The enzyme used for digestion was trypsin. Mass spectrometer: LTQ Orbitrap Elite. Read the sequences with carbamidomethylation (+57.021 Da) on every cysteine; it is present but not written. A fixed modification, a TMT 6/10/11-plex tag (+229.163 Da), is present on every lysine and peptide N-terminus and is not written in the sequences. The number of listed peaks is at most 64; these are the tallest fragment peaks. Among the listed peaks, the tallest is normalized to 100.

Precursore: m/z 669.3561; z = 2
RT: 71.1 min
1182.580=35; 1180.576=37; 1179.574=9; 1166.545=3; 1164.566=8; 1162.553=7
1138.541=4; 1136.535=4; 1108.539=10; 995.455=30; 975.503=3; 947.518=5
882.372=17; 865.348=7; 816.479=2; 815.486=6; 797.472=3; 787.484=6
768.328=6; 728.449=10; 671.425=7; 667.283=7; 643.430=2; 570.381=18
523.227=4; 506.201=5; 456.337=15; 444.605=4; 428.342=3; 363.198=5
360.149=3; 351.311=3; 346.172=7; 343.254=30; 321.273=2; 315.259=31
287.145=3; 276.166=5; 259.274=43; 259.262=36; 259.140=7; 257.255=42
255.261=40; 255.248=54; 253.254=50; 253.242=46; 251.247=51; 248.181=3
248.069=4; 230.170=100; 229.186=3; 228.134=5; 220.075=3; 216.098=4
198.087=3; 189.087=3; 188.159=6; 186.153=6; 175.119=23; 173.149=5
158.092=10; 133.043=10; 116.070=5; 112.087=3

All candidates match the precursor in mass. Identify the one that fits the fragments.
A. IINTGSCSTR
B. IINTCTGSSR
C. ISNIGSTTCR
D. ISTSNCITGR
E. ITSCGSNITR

A, which is IINTGSCSTR.

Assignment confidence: 99%
Fragment ions: 175.12 y1 +R, 276.17 y2 +T, 363.20 y3 +S, 523.23 y4 +C, 667.28 y6 +GS, 768.33 y7 +T, 882.37 y8 +N, 995.46 y9 +I, 343.25 b1 +I, 456.34 b2 +I, 570.38 b3 +N, 671.43 b4 +T, 728.45 b5 +G, 815.49 b6 +S, 975.50 b7 +C, 158.09 y1-NH3, 259.14 y2-NH3, 346.17 y3-NH3, 506.20 y4-NH3, 865.35 y8-NH3, 797.47 b6-H2O, 315.26 a1, 428.34 a2, 643.43 a4, 787.48 a6, 947.52 a7, 360.15 int. NTGS, 112.09 imm R-NH3, 133.04 imm C(cam), 230.17 whole tag